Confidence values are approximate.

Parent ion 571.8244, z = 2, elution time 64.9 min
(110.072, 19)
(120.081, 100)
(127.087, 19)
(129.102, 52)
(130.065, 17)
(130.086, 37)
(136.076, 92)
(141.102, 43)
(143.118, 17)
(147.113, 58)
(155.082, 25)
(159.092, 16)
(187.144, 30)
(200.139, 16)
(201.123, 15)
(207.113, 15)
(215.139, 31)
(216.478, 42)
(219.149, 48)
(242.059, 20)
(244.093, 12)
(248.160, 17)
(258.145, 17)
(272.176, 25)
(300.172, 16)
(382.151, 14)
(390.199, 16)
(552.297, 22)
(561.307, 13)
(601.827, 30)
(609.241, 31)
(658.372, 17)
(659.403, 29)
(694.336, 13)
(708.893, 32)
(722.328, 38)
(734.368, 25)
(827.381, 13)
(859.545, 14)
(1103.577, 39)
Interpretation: GPETVLQSAIK (0.70) or SLARERPWK (0.05)
Marked peaks (top candidate): 127.09 a2; 129.10 y1-H2O; 130.09 y1-NH3; 147.11 y1; 155.08 b2; 659.40 y6

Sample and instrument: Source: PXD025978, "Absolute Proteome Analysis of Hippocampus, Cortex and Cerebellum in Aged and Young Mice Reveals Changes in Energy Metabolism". Taxon: Mus musculus. Sample conditions: strain: C57BL/10J; extract: SDS lysate, MED FASP LysC and trypsin digest. Digested with trypsin. The instrument in this experiment was Q Exactive HF; ions were fragmented by HCD.